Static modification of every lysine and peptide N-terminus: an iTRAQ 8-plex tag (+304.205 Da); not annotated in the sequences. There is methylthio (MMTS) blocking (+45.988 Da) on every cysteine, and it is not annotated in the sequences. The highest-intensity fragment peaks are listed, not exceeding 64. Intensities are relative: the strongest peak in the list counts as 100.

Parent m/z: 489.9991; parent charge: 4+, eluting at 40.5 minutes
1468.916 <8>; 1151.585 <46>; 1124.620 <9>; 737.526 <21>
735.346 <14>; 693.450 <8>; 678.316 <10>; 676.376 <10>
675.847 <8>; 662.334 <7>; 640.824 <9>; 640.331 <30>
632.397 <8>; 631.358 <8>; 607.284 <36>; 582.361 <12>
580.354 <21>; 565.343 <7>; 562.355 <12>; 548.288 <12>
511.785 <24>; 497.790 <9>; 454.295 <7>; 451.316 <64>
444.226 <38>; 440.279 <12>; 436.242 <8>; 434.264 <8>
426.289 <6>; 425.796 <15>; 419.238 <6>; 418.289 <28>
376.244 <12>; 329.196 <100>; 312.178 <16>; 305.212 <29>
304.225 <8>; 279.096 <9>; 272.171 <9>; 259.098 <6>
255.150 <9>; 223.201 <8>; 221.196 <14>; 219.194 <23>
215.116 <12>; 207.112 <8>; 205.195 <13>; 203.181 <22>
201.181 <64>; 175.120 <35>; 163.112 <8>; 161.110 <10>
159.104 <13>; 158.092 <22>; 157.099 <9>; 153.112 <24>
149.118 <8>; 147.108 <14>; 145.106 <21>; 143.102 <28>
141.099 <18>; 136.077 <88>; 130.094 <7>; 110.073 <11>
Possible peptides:
  IFRDGEEAGAYDGPR (firm)
PTMs: only the fixed ones
Molecular formula: C78[13C]7H129N24[15N]O28
Mass error: +1.5 ppm
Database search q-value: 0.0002
Species: Homo sapiens
Observed mass: 1955.967 Da
Residues the ladder does not order: F2-E6
Peaks accounted for: 136.077 imm. Y, 158.092 y(1)-NH3, 175.120 y(1), 255.150 y(2)-NH3, 272.171 y(2), 279.096 YD internal, 305.212 whole tag, 329.196 y(3), 418.289 b(1), 444.226 y(4), 511.785 b(6)++, 607.284 y(5), 640.331 b(9)++, 675.847 b(10)++, 678.316 y(6), 735.346 y(7), 1151.585 b(7)

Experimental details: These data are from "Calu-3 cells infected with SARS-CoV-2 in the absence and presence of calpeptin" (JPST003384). Organism(s): Homo sapiens. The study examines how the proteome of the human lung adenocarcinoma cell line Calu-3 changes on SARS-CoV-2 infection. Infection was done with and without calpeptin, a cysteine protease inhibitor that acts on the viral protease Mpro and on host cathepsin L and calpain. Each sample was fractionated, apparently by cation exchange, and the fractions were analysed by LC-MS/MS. Conditions of this sample: strain: Calu-3; material: cells. Cleaved with trypsin. Instrument = TripleTOF 5600.